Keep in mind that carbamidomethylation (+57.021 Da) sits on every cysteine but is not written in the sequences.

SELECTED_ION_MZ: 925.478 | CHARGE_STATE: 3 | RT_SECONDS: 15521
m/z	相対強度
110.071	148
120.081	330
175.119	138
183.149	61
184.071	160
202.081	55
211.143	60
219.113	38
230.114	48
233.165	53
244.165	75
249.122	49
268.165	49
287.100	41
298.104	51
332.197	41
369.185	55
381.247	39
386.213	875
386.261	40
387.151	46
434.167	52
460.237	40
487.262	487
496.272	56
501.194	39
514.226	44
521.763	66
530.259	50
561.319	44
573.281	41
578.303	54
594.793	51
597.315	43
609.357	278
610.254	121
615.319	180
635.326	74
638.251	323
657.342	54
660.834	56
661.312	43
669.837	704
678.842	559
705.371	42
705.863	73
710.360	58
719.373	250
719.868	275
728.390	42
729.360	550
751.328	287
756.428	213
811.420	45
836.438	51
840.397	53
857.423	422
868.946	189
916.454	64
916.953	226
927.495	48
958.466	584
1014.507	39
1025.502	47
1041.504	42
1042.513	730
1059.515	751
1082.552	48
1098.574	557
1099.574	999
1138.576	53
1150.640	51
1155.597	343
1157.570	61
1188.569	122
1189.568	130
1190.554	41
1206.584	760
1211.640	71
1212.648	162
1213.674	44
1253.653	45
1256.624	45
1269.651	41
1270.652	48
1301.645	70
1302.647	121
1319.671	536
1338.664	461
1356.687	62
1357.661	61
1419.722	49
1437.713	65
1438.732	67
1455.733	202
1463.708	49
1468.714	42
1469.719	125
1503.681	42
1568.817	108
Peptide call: IPSPTLFGNDINSVLFTTQNQTPNR 0.99
Mods: none | Molecular formula: C122H192N34O40 | Cleavages seen: 19 of 24 | Species: Homo sapiens | Observed mass: 2773.412 Da
Fragment assignments: imm(F) = 120.081; y1 = 175.119; a2 = 183.149; internal NS-H2O = 184.071; internal NS = 202.081; b2 = 211.143; internal TQ = 230.114; internal FT = 249.122; internal GND = 287.100; y3-NH3 = 369.185; y3 = 386.213; internal FGND = 434.167; y4 = 487.262; b5 = 496.272; y9^2 = 530.259; y10-H2O^2 = 594.793; y5-H2O = 597.315; b6 = 609.357; y5 = 615.319; y6 = 729.360; b7 = 756.428; y7-NH3 = 840.397; y7 = 857.423; b9 = 927.495; y8 = 958.466; b10-NH3 = 1025.502; y9-H2O = 1041.504; b10 = 1042.513; y9 = 1059.515; b11-NH3 = 1138.576; b11 = 1155.597; y10-H2O = 1188.569; y10-NH3 = 1189.568; y10 = 1206.584; b12 = 1269.651; b12 isotope = 1270.652; y11-H2O = 1301.645; y11-NH3 = 1302.647; y11 = 1319.671; b13-H2O = 1338.664; b13 = 1356.687; b14-H2O = 1437.713; b14-NH3 = 1438.732; b14 = 1455.733; b15 = 1568.817

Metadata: The biological material was derived from Homo sapiens. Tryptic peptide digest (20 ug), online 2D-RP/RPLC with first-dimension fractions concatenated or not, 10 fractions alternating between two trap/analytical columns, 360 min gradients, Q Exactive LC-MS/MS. The sample: fraction: 09. Proteins were cut into peptides with trypsin. Dissociation method: HCD.